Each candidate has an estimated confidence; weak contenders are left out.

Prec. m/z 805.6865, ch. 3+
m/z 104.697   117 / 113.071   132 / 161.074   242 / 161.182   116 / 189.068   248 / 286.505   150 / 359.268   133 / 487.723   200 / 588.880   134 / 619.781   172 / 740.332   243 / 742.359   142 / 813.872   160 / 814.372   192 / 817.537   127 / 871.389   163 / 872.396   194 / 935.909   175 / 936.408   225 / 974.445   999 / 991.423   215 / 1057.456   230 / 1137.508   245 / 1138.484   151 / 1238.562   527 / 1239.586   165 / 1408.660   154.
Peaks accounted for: 974.445 [y7]; 1238.562 [y9]; 189.068 [b2]; 1137.508 [y8]; 740.332 [y5]; 161.074 [a2]; 1057.456 [y17^2]; 936.408 [y15^2 isotope]; 991.423 [y16-NH3^2]; 487.723 [y7^2]; 814.372 [y13^2 isotope]; 935.909 [y15^2]; 619.781 [y9^2]; 871.389 [y14^2]; 813.872 [y13^2]
First choice: GMIDQEDGSMITYPHYWESR (strong)
Mods: none | Calculated mass: 2414.0307 Da | Precursor mass error: +2.9 ppm | Matched intensity: 71% | Cleavages seen: 9 of 19 | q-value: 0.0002 | Protein's organism: Eubacterium maltosivorans | Precursor neutral mass: 2414.038 Da | Stretches of unproven order: G1-M2, D4-Q5, G8-I11, P14-H15, Y16-R20

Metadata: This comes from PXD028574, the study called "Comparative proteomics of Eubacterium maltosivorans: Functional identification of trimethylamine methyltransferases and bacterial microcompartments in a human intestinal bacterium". The sample comes from Eubacterium maltosivorans. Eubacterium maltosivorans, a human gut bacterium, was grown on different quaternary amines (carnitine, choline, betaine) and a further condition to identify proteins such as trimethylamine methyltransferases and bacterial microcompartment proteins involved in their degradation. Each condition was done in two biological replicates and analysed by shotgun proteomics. Conditions of this sample: material: cells; medium: basal medium with 2.5 g/L peptone and 2.5 g/L yeast extract; time: late exponential phase. The enzyme used for digestion was trypsin. How were the spectra acquired? On Orbitrap Exploris 480, using HCD.